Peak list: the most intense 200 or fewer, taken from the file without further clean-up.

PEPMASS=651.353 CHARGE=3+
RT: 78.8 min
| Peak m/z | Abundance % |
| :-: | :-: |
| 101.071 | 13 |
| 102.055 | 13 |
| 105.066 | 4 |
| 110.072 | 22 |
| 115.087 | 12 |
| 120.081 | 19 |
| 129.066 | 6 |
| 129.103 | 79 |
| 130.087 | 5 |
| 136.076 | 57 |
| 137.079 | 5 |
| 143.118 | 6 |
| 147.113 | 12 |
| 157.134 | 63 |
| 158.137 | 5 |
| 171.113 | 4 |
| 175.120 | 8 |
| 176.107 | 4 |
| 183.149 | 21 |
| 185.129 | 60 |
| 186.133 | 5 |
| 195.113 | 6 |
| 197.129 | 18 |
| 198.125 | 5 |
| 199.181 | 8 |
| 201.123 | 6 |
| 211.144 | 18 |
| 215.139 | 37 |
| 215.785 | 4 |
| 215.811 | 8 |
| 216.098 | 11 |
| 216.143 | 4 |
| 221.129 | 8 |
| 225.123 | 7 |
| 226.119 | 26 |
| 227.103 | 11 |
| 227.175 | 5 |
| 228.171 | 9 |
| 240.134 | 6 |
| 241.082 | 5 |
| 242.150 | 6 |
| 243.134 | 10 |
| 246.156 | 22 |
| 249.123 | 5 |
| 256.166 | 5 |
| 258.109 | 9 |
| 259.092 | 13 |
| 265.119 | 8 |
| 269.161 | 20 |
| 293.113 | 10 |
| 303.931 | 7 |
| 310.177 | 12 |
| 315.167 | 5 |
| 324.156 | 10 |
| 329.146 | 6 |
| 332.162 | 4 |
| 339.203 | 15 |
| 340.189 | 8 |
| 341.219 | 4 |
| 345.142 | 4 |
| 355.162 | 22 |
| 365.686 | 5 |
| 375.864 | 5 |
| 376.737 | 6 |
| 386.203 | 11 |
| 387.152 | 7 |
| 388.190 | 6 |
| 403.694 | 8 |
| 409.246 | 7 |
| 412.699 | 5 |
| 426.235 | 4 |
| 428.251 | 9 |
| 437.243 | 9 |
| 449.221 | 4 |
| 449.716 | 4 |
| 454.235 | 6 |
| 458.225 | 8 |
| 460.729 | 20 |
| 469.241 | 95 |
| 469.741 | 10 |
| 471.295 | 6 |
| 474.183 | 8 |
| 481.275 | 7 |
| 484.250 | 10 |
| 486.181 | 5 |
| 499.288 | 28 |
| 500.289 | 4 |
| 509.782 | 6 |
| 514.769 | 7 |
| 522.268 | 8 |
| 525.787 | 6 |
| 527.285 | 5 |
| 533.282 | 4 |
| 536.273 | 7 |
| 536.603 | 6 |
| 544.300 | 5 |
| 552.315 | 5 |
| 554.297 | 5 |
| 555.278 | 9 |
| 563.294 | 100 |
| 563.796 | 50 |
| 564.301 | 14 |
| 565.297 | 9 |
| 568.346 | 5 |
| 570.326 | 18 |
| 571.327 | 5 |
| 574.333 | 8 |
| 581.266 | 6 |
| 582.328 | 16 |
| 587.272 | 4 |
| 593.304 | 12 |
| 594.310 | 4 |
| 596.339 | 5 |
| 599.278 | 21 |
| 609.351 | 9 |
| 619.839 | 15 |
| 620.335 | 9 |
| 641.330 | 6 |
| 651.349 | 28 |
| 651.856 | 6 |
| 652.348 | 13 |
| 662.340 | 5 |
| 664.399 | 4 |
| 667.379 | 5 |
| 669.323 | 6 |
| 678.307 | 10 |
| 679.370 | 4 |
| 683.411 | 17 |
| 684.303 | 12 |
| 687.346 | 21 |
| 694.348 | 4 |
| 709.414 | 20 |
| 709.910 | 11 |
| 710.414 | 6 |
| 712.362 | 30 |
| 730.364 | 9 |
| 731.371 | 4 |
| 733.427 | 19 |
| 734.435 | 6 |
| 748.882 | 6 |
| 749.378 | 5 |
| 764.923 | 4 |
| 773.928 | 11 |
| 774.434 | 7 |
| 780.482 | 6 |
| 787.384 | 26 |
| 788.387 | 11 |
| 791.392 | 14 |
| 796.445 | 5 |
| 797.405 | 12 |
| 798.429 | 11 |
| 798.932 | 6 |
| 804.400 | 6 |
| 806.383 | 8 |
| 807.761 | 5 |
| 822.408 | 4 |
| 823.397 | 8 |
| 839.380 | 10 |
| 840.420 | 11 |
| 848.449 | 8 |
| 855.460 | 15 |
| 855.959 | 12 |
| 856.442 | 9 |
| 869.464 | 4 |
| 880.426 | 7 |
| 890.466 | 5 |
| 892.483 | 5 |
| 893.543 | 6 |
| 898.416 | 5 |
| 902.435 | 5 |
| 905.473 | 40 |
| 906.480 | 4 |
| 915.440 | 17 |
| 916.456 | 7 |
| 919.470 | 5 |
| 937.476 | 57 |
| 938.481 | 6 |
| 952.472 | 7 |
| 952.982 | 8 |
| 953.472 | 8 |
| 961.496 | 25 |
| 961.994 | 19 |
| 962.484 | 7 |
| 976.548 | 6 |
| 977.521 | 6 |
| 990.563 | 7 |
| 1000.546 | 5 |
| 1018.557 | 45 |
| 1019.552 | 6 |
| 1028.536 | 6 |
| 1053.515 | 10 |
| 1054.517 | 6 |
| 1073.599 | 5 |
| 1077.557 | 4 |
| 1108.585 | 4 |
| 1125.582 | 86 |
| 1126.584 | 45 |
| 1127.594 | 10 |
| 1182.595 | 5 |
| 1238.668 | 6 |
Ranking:
#1 ELYESILQKDPQVVYK - probable
Mods: none
Elemental formula: C90H142N20O28
Calculated monoisotopic mass: 1951.0302 Da
Intensity explained: 17%
Backbone bonds with an ion: 10 of 15
Protein match: Phosphatidate cytidylyltransferase, mitochondrial (Tamm41, Q3TUH1)
Location: 214-229
Protein's organism: Mus musculus
Observed mass: 1951.037 Da
Order not fixed by the main ion series: E1-L2, S5-I6, K9-D10, P11-V13
Peak assignments:
129.10,y1-H2O
136.08,Y immonium
215.14,a2
651.35,precursor^3+
709.41,y12^2+
733.43,y6
855.46,y14^2+
102.06,a1
101.07,Q immonium
855.96,y14^2+ isotope
147.11,y1
310.18,y2
709.91,y12^2+ isotope
773.93,y13^2+
243.13,b2
609.35,y10^2+
848.45,b7
409.25,y3
774.43,y13^2+ isotope
225.12,b2-H2O
710.41,y12^2+ 2nd isotope
976.55,y8
388.19,b3-H2O
734.44,y6 isotope
544.30,y9-NH3^2+
137.08,Y immonium isotope
130.09,y1-NH3
764.92,y13-H2O^2+
Probably co-isolated: KVPEQPPELPQLDSQHL/3 at m/z 652.35, with b2 228.17, y2 269.16, y4 484.25, b5 582.33, y5 599.28, y6 712.36, y7 840.42, b8 905.47, y8 937.48, b9 1018.56

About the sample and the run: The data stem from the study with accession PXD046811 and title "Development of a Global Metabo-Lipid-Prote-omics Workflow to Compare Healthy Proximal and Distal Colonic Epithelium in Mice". Source species: Mus musculus. Conditions of this sample: genotype: wild type; health: healthy. Proteins were digested with trypsin. For these measurements the instrument was Q Exactive HF-X and fragmentation was done by HCD.